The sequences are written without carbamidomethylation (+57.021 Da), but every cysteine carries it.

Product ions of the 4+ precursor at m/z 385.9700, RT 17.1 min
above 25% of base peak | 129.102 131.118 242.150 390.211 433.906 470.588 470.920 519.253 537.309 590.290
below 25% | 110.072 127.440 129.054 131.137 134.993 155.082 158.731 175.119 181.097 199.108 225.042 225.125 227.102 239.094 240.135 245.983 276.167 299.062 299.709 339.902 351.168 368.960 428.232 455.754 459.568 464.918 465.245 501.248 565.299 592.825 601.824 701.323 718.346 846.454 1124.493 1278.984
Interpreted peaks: y1 +R 175.119, y2 +T 276.167, y3 +N 390.211, y4 +E 519.253, y5 +A 590.290, y6 +Q 718.346, y9++ +KVK 537.309, y10++ +E 601.824, y11+++ +P 433.906, b2 +IQ 242.150, y4-H2O 501.248, y6-NH3 701.323, y6-NH3++ 351.168, y10-H2O++ 592.825, b2-NH3 225.125, int. PE-CO 199.108, int. PE 227.102
Candidates: {"IQPEKVKQAENTR": 0.90}
Modifications: none | Molecular formula: C65H113N21O22 | Theoretical neutral mass: 1539.8369 Da | Mass error: +9.1 ppm | From protein: Zinc finger and BTB domain-containing protein 44 (ZBTB44, Q8NCP5) | Location: 240-252 | Species: Homo sapiens

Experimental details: Species: Homo sapiens. The sample was digested using trypsin. Acquired with HCD fragmentation.